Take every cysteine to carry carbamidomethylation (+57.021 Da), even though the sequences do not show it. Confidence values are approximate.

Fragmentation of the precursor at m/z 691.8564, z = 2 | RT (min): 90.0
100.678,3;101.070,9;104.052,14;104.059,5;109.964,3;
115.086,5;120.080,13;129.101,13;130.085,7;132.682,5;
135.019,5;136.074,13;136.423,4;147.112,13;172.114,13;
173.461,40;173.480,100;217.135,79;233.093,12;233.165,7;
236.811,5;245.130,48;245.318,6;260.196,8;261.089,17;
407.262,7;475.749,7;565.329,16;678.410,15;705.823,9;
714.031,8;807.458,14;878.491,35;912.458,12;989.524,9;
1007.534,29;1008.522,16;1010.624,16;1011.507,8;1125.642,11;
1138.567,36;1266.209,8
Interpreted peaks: 147.112: y1, 260.196: y2, 407.262: y3, 565.329: y5, 678.410: y6, 807.458: y7, 878.491: y8, 1007.534: y9, 1138.567: y10, 245.130: b2, 129.101: y1-H2O, 130.085: y1-NH3, 989.524: y9-H2O, 217.135: a2, 233.093: internal ME-CO, 261.089: internal ME, 104.052: M immonium, 120.080: F immonium
Match: MLMEAELGTFLK
Confidence: near certain, 99%
Alternatives: none
Formula: C62H103N13O18S2
Bonds covered: 9 of 11
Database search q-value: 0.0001

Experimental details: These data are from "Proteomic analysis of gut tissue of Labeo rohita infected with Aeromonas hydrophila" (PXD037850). The material is from Labeo rohita. Peptides were generated by digestion with trypsin. Instrument = Orbitrap Fusion; fragmentation = HCD.